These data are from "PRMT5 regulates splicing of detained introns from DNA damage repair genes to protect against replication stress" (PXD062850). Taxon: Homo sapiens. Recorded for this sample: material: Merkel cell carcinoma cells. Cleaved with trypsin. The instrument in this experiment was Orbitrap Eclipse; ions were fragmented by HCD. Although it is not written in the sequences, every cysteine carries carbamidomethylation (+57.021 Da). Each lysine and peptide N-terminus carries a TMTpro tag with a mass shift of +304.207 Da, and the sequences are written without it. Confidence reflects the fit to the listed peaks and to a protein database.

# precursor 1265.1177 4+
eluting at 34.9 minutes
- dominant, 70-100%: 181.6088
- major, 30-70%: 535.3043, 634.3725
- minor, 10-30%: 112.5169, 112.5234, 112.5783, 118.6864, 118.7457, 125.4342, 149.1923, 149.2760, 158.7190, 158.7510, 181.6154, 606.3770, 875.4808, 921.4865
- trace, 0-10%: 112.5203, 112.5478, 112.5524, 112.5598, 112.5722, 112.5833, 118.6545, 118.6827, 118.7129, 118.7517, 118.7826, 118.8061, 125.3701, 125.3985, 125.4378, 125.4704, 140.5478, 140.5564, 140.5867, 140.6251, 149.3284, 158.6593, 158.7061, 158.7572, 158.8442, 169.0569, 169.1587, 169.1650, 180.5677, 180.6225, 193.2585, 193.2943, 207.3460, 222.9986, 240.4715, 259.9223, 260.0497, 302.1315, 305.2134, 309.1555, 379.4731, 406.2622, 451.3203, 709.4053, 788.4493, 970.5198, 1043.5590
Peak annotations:
451.32,y1 +K
709.41,y3 +EE
921.49,y5 +PD
406.26,b1 +T
535.30,b2 +E
634.37,b3 +V
788.45,b5 +PG
875.48,b6 +S
606.38,a3
305.21,intact tag
Best match: TEVPGSPAGTEGNCQEATGPSTVDTQNEPLDMKEPDEEK
Assignment confidence: 0.60
Measured neutral mass: 5056.442 Da